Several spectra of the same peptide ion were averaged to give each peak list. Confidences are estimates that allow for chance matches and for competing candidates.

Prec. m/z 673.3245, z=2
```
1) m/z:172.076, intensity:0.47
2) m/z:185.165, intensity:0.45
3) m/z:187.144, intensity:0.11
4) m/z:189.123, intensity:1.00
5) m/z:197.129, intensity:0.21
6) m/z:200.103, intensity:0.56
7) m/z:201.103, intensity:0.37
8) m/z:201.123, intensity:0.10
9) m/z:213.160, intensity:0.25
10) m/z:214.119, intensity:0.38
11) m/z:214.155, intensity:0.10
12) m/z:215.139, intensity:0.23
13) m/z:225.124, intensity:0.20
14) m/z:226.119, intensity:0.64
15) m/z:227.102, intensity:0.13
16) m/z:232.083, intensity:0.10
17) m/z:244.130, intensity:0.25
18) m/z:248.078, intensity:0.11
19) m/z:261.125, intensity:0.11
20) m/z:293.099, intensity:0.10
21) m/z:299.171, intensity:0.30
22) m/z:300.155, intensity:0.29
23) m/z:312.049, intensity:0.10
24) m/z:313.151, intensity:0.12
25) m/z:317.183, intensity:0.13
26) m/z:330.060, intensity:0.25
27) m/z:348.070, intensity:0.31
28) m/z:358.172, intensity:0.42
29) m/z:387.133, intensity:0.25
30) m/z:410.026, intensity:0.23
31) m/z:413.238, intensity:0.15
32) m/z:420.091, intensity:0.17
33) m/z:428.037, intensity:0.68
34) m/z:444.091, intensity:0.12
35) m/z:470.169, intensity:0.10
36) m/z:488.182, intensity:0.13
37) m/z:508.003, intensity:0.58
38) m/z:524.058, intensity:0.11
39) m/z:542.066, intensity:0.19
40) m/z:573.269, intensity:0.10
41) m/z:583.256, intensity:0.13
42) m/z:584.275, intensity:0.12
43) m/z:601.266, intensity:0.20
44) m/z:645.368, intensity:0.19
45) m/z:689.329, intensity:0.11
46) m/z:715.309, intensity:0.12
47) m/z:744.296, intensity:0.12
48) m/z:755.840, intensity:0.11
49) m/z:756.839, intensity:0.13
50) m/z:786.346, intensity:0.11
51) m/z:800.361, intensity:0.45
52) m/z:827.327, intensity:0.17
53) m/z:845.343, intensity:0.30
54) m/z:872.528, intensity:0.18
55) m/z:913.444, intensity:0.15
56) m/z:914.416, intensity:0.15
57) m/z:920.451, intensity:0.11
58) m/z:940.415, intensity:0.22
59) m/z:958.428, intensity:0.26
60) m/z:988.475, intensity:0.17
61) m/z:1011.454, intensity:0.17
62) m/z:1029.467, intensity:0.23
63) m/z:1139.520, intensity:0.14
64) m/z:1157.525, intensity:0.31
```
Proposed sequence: GSVNPEC[Carbamidomethyl]TLAQLG - 0.99
Mods: carbamidomethylation on C7
Elemental formula: C55H92N16O21S
Species: Escherichia coli
Order not fixed by the main ion series: G1-V3, P5-E6, L12-G13
Fragment annotation:
189.123 y2
226.119 b3-H2O
244.130 b3
299.171 y3-H2O
300.155 y3-NH3
317.183 y3
358.172 b4
387.133 internal PEC[Carbamidomethyl]
488.182 internal PEC[Carbamidomethyl]T
584.275 b6
601.266 internal PEC[Carbamidomethyl]TL
744.296 b7
827.327 b8-H2O
845.343 b8
940.415 b9-H2O
958.428 b9
988.475 y9
1011.454 b10-H2O
1029.467 b10
1139.520 b11-H2O
1157.525 b11

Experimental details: The sample is from Escherichia coli. The technique used to fragment the peptides was HCD.